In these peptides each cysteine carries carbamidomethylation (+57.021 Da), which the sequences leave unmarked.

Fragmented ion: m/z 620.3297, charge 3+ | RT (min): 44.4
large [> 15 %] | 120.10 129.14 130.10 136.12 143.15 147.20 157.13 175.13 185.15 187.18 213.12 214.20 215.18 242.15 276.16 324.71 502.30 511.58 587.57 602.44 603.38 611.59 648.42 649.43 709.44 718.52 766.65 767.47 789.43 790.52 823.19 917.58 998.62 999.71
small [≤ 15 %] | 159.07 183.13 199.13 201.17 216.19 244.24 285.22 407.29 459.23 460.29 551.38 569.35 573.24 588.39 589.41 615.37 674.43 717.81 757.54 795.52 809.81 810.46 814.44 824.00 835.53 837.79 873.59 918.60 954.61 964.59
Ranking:
* TILPSSDDIKAEAIETR	very high
Molecular formula: C79H135N21O30
Monoisotopic mass: 1857.9684 Da
Precursor error: -0.6 ppm
Backbone bonds with an ion: 9 of 16
Protein's organism: Exaiptasia diaphana
Assignments: 766.65 [y14^2], 187.18 [a2], 215.18 [b2], 823.19 [y15^2], 789.43 [y7], 917.58 [y8], 276.16 [y2], 175.13 [y1], 790.52 [y7 iso1], 157.13 [y1-H2O], 717.81 [y13^2], 589.41 [y5], 674.43 [y12^2], 459.23 [y8^2], 407.29 [b4-H2O], 918.60 [y8 iso1]

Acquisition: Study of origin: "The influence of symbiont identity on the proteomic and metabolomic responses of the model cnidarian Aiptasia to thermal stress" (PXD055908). Species of origin: Exaiptasia diaphana. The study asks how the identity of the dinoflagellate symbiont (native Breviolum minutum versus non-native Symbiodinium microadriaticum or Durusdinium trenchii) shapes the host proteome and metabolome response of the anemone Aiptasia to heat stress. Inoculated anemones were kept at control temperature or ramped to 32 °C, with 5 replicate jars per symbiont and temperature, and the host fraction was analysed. The sample: material: host tissue fraction (symbionts removed). Digestion was done with trypsin. Instrument used: Orbitrap Fusion Lumos. Fragmentation used: HCD. MS2 resolution: low (0.5 m/z tolerance).